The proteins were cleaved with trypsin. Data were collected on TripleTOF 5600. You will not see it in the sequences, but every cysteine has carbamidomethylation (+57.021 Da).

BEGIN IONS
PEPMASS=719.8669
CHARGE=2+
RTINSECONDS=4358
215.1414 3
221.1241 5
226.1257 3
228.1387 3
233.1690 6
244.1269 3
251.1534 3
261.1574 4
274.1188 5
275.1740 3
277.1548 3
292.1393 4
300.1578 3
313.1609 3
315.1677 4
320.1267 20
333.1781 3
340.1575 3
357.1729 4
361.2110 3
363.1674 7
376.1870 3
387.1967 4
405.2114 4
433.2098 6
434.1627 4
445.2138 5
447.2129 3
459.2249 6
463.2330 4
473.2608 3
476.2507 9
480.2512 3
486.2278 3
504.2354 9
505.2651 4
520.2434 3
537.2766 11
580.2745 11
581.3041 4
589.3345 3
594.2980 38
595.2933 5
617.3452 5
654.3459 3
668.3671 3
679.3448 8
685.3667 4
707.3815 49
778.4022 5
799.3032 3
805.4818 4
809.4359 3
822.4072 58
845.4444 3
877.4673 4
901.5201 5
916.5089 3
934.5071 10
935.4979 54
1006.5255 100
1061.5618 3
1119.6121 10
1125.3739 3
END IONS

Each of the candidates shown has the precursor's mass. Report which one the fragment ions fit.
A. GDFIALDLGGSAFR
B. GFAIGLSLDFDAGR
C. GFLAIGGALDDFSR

Option A: GDFIALDLGGSAFR.

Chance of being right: 99%
Interpreted peaks:
internal-FI: 261.1574
internal-LGGS: 315.1677
b3: 320.1267
internal-GSAF: 363.1674
internal-DFI: 376.1870
a4: 405.2114
b4: 433.2098
y4-NH3: 463.2330
a5: 476.2507
y4: 480.2512
b5-H2O: 486.2278
b5: 504.2354
y5-NH3: 520.2434
y5: 537.2766
y6: 594.2980
y7: 707.3815
y8: 822.4072
b8: 845.4444
y9: 935.4979
y10: 1006.5255
y11: 1119.6121